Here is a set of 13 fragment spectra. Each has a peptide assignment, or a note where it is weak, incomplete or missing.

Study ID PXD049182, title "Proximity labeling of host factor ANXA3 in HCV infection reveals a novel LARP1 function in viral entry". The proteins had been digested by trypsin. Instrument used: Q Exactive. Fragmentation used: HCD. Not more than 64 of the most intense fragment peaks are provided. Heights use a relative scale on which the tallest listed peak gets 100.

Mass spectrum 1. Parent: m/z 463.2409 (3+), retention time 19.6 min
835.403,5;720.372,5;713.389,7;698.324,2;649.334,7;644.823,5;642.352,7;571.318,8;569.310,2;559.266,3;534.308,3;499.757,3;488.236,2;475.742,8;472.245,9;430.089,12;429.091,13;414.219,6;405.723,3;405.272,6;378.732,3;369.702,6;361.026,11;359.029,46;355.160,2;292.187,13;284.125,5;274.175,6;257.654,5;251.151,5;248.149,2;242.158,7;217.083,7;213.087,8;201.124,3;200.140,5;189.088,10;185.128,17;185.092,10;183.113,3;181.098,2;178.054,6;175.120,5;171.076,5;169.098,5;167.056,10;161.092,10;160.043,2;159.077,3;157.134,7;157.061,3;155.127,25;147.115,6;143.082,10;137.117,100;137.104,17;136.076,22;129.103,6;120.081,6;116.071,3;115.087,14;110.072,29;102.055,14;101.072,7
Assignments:
y1-H2O: 137.117
imm H: 110.072
y1: 155.127
imm E: 102.055
y2: 292.187
y5: 649.334
y2-H2O: 274.175
y3: 405.272
y6: 720.372
y7: 835.403
y11²⁺: 644.823
y4: 534.308
Proposed sequence: VK(+8)TSEDADELHK(+8)
Confidence: 0.95

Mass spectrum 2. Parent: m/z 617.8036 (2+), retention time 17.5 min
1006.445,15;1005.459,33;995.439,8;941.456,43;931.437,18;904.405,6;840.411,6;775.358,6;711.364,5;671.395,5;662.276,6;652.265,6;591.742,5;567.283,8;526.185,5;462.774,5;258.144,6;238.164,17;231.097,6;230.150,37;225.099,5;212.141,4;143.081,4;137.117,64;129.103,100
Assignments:
y1-H2O: 137.117
a2: 238.164
y6: 840.411
y5: 711.364
Proposed sequence: K(+8)EEEDR(+10)QM(ox)K(+8)
Confidence: 0.60

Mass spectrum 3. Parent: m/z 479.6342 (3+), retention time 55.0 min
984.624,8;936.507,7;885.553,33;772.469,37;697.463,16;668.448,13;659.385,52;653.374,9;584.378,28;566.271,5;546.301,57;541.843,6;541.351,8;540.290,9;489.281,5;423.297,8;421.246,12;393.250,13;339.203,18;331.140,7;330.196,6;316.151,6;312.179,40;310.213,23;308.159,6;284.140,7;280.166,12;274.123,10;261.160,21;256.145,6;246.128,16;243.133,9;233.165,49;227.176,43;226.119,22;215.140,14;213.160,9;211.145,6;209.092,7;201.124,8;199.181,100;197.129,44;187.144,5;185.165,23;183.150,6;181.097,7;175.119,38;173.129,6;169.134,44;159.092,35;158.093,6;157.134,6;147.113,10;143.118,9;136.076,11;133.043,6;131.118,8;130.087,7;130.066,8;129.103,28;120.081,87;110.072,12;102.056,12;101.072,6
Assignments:
a2: 199.181
y4: 546.301
y5: 659.385
b2: 227.176
y1: 175.119
y6: 772.469
y7: 885.553
PVL internal: 310.213
imm E: 102.056
y8: 984.624
PVLL internal: 423.297
y5²⁺: 330.196
y1-NH3: 158.093
y3: 489.281
Proposed sequence: LLEPVLLLGK(cam)ER
Confidence: 0.45
Not ruled out: LLEPVLLLGKE(cam)R (prob. 0.25)
Localization is not certain.

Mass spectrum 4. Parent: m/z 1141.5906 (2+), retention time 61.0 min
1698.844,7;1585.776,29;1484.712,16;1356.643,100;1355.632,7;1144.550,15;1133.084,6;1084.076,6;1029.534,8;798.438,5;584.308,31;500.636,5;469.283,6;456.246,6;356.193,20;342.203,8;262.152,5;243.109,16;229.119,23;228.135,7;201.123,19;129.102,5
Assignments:
y12: 1356.643
b5: 584.308
y14: 1585.776
b2: 229.119
LNQ internal: 356.193
a2: 201.123
NQ internal: 243.109
b3: 342.203
y9: 1029.534
LN internal: 228.135
y19²⁺: 1084.076
b4: 456.246
precursor-NH3²⁺: 1133.084
b7: 798.438
y2: 262.152
Proposed sequence: DILNQITKPN(deam)DVYSFSLASR
Confidence: 0.98

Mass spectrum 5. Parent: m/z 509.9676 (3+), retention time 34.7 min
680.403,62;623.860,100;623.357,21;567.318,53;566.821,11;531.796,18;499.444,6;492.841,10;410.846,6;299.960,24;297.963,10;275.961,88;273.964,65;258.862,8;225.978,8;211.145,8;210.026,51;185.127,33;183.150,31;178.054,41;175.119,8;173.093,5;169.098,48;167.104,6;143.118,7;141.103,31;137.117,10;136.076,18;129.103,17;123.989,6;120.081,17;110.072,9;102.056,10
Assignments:
y11²⁺: 623.860
y12²⁺: 680.403
y10²⁺: 567.318
b2: 169.098
y1: 185.127
PI-CO internal: 183.150
a2: 141.103
y9²⁺: 531.796
PI internal: 211.145
TA internal: 173.093
Proposed sequence: APIIAVTR(+10)NPQTAR(+10)
Confidence: 0.85

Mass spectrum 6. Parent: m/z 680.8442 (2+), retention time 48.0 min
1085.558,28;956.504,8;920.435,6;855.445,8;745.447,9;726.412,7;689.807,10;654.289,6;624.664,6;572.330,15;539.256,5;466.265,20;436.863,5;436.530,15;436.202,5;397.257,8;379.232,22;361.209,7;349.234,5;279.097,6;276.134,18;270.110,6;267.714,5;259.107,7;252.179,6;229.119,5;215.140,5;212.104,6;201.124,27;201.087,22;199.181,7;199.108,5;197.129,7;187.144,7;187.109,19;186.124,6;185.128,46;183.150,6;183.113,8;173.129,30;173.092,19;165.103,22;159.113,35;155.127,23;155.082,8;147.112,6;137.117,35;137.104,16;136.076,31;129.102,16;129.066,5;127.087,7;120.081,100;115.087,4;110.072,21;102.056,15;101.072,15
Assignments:
imm F: 120.081
y1: 185.128
y9: 1085.558
y3: 379.232
y4: 466.265
b2: 276.134
imm Q: 101.072
imm E: 102.056
y7: 855.445
y8: 956.504
y6: 726.412
b2-NH3: 259.107
Proposed sequence: FQETEFLSPPR(+10)
Confidence: 0.99

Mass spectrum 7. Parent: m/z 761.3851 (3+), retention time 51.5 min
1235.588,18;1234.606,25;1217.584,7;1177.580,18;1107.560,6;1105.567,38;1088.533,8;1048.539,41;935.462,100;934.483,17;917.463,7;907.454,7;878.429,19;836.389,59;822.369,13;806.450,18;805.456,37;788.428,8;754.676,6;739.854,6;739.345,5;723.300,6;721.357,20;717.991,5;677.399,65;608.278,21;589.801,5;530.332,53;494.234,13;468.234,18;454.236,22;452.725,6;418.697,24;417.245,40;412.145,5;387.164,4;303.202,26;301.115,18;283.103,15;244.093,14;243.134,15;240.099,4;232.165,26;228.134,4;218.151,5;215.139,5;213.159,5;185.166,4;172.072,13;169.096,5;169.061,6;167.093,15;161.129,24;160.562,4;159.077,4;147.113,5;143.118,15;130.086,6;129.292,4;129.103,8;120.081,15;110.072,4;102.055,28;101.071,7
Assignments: nothing assigned
Proposed sequence: not identified

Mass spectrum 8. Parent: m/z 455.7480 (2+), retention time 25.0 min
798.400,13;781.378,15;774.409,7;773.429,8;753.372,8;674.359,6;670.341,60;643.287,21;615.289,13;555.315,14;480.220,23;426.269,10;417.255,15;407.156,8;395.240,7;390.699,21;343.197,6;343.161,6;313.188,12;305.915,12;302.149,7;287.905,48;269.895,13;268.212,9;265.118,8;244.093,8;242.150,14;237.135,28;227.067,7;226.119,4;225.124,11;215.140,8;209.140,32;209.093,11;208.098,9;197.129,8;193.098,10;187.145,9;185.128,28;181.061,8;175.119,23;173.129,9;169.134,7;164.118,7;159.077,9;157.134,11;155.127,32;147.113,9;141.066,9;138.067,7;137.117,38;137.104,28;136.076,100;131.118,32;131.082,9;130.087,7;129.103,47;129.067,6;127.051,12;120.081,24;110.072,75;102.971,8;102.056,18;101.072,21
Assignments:
imm Y: 136.076
imm H: 110.072
y1-H2O: 137.117
y1: 155.127
a2: 209.140
b2: 237.135
b4: 480.220
b5: 643.287
imm E: 102.056
a5: 615.289
y2: 268.212
ENY internal: 407.156
y6: 773.429
VEN internal: 343.161
y5: 674.359
Proposed sequence: HVENYLK(+8)
Confidence: 0.70

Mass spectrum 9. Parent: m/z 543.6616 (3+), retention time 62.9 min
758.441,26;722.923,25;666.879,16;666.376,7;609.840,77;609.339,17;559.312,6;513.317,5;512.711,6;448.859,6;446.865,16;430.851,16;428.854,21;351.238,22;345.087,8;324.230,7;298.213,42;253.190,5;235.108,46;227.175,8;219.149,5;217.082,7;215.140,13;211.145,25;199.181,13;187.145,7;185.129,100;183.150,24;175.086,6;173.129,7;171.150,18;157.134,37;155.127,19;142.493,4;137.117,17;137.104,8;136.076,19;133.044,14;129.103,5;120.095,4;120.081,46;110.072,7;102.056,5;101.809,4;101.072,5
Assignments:
b2: 185.129
y10²⁺: 609.840
b3: 298.213
a2: 157.134
y13²⁺: 758.441
b13²⁺: 722.923
LP internal: 211.145
LP-CO internal: 183.150
y2: 351.238
LL-CO internal: 199.181
LL internal: 227.175
TD internal: 217.082
y11²⁺: 666.376
LLP internal: 324.230
imm E: 102.056
imm Q: 101.072
Proposed sequence: IALLPLLQAETDR(+10)R(+10)
Confidence: 0.55

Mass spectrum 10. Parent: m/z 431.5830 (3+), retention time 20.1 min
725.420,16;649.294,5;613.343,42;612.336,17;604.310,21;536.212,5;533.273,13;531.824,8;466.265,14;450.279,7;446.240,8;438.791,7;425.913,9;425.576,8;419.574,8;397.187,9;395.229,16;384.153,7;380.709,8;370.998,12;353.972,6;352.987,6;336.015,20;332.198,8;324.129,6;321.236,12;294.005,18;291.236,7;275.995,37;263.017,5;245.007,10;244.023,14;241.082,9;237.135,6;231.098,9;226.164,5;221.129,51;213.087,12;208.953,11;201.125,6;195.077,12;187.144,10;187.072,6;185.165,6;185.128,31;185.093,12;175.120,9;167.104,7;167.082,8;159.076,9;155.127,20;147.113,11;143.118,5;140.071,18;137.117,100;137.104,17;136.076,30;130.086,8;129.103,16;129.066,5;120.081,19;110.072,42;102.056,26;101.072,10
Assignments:
y1-H2O: 137.117
imm H: 110.072
a1: 102.056
y1: 155.127
b2-H2O: 213.087
y3-NH3²⁺: 187.144
b2: 231.098
precursor-H2O³⁺ isotope: 425.913
precursor-H2O³⁺: 425.576
y9²⁺: 531.824
y7²⁺: 438.791
y2: 291.236
b6-H2O: 649.294
b5-H2O: 536.212
Proposed sequence: ETGEHLVHVK(+8)K(+8)
Confidence: 0.45

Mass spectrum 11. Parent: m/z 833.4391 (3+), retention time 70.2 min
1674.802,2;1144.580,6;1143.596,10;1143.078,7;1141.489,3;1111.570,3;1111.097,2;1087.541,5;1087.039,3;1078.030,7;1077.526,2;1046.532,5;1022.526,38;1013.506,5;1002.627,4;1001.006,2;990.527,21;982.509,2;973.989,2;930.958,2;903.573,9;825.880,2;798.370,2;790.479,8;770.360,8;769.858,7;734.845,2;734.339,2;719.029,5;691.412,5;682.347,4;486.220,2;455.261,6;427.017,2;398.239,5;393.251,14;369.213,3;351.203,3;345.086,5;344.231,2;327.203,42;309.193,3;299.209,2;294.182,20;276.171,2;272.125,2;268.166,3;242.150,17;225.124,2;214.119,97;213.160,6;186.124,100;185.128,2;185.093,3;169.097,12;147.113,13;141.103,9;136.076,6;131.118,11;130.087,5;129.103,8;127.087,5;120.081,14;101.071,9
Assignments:
a2: 186.124
b2: 214.119
b3: 327.203
y19²⁺: 1022.526
y19-CH4SO²⁺: 990.527
y2: 294.182
LQ internal: 242.150
imm F: 120.081
y3: 393.251
y1: 147.113
y8: 903.573
imm Q: 101.071
y1-H2O: 129.103
y7: 790.479
y20-NH3²⁺: 1078.030
y21²⁺: 1143.078
b4: 455.261
VL internal: 213.160
y19-H2O²⁺: 1013.506
LVNA internal: 398.239
y1-NH3: 130.087
y6: 691.412
y9: 1002.627
b3-H2O: 309.193
PS internal: 185.093
y18²⁺: 973.989
y21-CH4SO²⁺: 1111.097
y2-H2O: 276.171
a3: 299.209
AI internal: 185.128
PSS internal: 272.125
Proposed sequence: NVLQPSSVDSQTAM(ox)VLVNAIVFK and a sodium ion in place of a proton (+21.982 Da), position not fixed by the fragments
Confidence: 0.90

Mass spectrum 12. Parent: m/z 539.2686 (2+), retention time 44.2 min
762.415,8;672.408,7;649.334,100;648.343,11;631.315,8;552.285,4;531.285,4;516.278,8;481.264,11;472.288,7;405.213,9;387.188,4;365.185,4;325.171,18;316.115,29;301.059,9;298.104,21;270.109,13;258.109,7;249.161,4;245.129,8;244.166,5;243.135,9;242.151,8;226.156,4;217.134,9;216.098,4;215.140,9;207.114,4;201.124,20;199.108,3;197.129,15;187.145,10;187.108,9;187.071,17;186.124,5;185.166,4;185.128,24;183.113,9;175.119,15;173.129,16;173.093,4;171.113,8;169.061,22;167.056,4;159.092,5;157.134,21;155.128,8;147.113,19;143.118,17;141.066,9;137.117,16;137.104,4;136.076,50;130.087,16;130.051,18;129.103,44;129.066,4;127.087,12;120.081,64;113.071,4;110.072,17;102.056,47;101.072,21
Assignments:
y5: 649.334
imm F: 120.081
imm Y: 136.076
a1: 102.056
b3: 316.115
y1: 185.128
b2-H2O: 169.061
b3-H2O: 298.104
y5²⁺: 325.171
b2: 187.071
EI-CO internal: 215.140
PF-CO internal: 217.134
y3: 405.213
EI internal: 243.135
y2: 242.151
y6: 762.415
PF internal: 245.129
y4: 552.285
Proposed sequence: EGEIPFYGR(+10)
Confidence: 0.99

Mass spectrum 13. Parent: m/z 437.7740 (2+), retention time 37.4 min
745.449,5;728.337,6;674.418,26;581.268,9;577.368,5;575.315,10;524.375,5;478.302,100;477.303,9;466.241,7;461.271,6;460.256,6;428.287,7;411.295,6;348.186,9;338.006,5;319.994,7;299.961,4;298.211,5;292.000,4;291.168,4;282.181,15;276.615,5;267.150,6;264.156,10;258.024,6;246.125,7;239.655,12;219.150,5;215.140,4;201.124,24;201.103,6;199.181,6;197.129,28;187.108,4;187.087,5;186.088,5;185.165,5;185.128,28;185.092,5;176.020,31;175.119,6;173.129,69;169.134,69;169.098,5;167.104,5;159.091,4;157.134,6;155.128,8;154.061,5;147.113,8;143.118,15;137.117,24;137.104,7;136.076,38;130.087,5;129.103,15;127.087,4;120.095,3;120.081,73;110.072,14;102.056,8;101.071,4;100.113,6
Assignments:
y4: 478.302
a2: 173.129
y1: 185.128
y6: 674.418
b2: 201.124
y2: 282.181
y4²⁺: 239.655
y4-NH3: 461.271
y5: 577.368
Proposed sequence: LSPVPVPR(+10)
Confidence: 0.99